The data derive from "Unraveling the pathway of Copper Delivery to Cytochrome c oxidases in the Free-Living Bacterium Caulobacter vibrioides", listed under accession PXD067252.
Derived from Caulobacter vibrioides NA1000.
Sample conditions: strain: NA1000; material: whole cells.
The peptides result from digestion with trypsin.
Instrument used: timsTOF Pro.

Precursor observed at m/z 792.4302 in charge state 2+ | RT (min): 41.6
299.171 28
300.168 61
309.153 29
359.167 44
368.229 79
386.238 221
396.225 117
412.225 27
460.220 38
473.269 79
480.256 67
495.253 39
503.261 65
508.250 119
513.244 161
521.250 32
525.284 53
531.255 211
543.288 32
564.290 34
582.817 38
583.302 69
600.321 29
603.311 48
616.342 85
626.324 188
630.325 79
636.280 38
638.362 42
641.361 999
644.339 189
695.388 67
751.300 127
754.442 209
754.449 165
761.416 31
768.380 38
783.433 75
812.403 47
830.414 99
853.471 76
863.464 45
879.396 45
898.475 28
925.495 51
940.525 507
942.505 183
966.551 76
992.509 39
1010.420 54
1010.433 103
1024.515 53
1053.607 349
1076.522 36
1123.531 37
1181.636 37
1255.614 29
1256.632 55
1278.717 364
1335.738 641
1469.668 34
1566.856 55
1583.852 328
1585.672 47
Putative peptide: TFGPGAIWIPASPAAK, secure, 99%
Modified residues: none | Molecular formula: C76H114N18O19 | Precursor error: -3.1 ppm | Explained intensity: 69% | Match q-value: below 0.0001 | Protein match: M14 peptidase-family protein (CCNA_01036, A0A0H3C6B8) | Taxon: Caulobacter vibrioides | Precursor neutral mass: 1582.846 Da | Residues whose order the peaks leave open: T1-F2, P4-G5, P10-A11, P13-K16
Peak annotations: 641.361 y7; 1335.738 y14; 940.525 y9; 1278.717 y13; 1053.607 y10; 1583.852 parent; 386.238 y4; 531.255 b6; 754.442 y8; 644.339 b7; 626.324 b7-H2O; 513.244 b6-H2O; 830.414 b8; 616.342 a7; 368.229 y4-H2O; 473.269 y5; 503.261 a6; 300.168 int(IW); 525.284 int(PGAIW); 925.495 b9-H2O; 812.403 b8-H2O; 638.362 int(PGAIWI); 495.253 int(PASPAA); 460.220 b5; 582.817 y12-NH3^2
Looks chimeric with: MAGLRPAGVIC(cam)EIMKDDGSMAR [z=3] - 521.250 y5; 636.280 y6; 751.300 y7; 853.471 b9; 879.396 y8; 966.551 b10; 1010.433 y9